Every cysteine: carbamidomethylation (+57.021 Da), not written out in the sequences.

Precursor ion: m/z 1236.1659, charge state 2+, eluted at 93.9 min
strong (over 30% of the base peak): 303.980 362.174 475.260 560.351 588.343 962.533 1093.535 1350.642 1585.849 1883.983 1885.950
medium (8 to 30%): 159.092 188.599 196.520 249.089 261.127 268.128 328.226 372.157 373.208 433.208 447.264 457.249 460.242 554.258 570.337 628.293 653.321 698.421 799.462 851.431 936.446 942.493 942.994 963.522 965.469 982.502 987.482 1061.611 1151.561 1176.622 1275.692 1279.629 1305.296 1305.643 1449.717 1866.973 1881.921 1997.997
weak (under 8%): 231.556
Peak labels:
  698.42 y7
  799.46 y8 +T
  962.53 y9 +Y
  1061.61 y10 +V
  1176.62 y11 +D
  1275.69 y12 +V
  1585.85 y15 +PNV
  1883.98 y18 +PSN
  942.49 y18^2
  328.23 b3 +IIT
  475.26 b4 +M[Oxidation]
  588.34 b5 +L
  1866.97 y18-NH3
  457.25 b4-H2O
  570.34 b5-H2O
  447.26 a4
  560.35 a5
  249.09 int. TM[Oxidation]
  261.13 int. M[Oxidation]L
  362.17 int. ITM[Oxidation]
  942.99 y18^2 isotope
Proposed peptide: IITM[Oxidation]LPSNPNVVDVYTGPNGILK - 90%
PTMs: oxidation on M4 | Precursor error: +1.3 ppm | Bonds covered: 10 of 22 | Protein match: 3-hydroxyisobutyrate dehydrogenase (hibadhb, Q7SXJ4) | Residues: 92-114 | Taxon: Danio rerio

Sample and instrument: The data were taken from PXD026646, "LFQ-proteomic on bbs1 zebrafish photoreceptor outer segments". Origin (species): Danio rerio. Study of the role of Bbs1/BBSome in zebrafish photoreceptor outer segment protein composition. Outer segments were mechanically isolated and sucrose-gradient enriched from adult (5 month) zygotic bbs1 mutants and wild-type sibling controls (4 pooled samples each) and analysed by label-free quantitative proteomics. Experimental condition: material: photoreceptor outer segments (retina); genotype: wild type sibling; time: adult, 5 months; extract: sucrose gradient enriched outer segments. Proteins were proteolysed with trypsin. The mass spectrometer used was Q Exactive HF, with HCD as the fragmentation method.